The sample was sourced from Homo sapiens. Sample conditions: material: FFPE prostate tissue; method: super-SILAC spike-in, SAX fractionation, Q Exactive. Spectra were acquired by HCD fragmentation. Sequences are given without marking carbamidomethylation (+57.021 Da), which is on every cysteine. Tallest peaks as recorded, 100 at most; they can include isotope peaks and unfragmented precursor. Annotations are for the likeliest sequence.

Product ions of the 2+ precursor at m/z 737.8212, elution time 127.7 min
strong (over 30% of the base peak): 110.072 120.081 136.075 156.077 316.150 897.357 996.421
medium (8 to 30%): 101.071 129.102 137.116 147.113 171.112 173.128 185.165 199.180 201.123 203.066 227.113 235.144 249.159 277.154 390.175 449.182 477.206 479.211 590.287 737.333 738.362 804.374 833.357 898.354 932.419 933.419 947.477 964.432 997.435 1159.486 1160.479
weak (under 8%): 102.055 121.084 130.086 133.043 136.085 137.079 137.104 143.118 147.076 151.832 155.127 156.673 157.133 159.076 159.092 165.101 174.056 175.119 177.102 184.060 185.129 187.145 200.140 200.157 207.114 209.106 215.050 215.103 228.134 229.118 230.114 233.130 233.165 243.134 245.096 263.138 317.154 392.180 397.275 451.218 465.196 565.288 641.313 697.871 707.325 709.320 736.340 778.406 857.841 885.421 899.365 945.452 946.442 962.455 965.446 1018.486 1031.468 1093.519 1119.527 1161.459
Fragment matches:
156.077  y1
227.113  y2
390.175  y3
477.206  y4
590.287  y5
897.357  y7
449.182  y7++
996.421  y8
1159.486  y9
203.066  b2
316.150  b3
479.211  b4
833.357  y7-CH4SO
451.218  a4
173.128  IS-CO internal
201.123  IS internal
229.118  DI internal
235.144  YV-CO internal
249.159  IY-CO internal
263.138  YV internal
277.154  IY internal
392.180  DIY internal
110.072  immonium H
133.043  immonium C(cam)
136.075  immonium Y
137.079  immonium Y 13C
317.154  b3 13C
898.354  y7 13C
899.365  y7 13C2
1160.479  y9 13C
Best hit: SDIYVCM(ox)ISYAH
Match confidence: 99%
Chemical formula: C64H95N15O21S2
Precursor mass error: +0.7 ppm
Cleavages seen: 9 of 11
Protein match: Rab GDP dissociation inhibitor alpha (GDI1, P31150)
Taxon: Homo sapiens
Neutral mass: 1473.628 Da